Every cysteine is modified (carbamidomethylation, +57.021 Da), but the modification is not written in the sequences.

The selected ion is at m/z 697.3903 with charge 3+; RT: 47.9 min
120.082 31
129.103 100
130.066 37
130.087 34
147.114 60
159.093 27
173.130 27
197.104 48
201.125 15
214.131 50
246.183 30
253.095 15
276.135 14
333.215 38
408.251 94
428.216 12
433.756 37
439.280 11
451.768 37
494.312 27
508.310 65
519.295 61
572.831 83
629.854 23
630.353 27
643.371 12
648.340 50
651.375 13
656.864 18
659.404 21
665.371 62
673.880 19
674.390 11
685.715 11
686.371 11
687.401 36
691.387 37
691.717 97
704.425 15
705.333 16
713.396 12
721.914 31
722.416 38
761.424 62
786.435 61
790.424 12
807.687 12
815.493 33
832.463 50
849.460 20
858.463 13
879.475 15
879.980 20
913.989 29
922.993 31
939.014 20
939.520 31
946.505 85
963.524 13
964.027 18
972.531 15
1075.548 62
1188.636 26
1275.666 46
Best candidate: GRPKTFKSLENAIEWSVK [0.99]
PTMs: none; Chemical formula: C95H152N26O27; Precursor mass error: +8.1 ppm; Explained intensity: 86%; Cleavages seen: 14 of 17; Neutral mass: 2089.149 Da
Ion assignments: 147.114 = y1 +K, 246.183 = y2 +V, 333.215 = y3 +S, 519.295 = y4 +W, 648.340 = y5 +E, 761.424 = y6 +I, 832.463 = y7 +A, 946.505 = y8 +N, 1075.548 = y9 +E, 1188.636 = y10 +L, 1275.666 = y11 +S, 939.014 = y16^2, 214.131 = b2 +GR, 439.280 = b4 +PK, 687.401 = b6 +TF, 815.493 = b7 +K, 408.251 = b7^2, 451.768 = b8^2 +S, 508.310 = b9^2 +L, 572.831 = b10^2 +E, 629.854 = b11^2 +N, 665.371 = b12^2 +A, 721.914 = b13^2 +I, 786.435 = b14^2 +E, 879.475 = b15^2 +W, 922.993 = b16^2 +S, 972.531 = b17^2 +V, 129.103 = y1-18, 130.087 = y1-17, 197.104 = b2-17, 656.864 = b12-17^2, 713.396 = b13-17^2, 913.989 = b16-18^2, 963.524 = b17-18^2, 659.404 = a6, 691.387 = precursor-18^3, 691.717 = precursor-17^3, 173.130 = int SL-28, 201.125 = int SL, 428.216 = int LENA, 120.082 = imm(F), 159.093 = imm(W), 630.353 = b11^2 isotope, 722.416 = b13^2 isotope, 879.980 = b15^2 isotope, 939.520 = y16^2 isotope, 964.027 = b17-18^2 isotope

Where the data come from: Biological source: Homo sapiens. The digest was prepared with trypsin. The fragments were produced by HCD.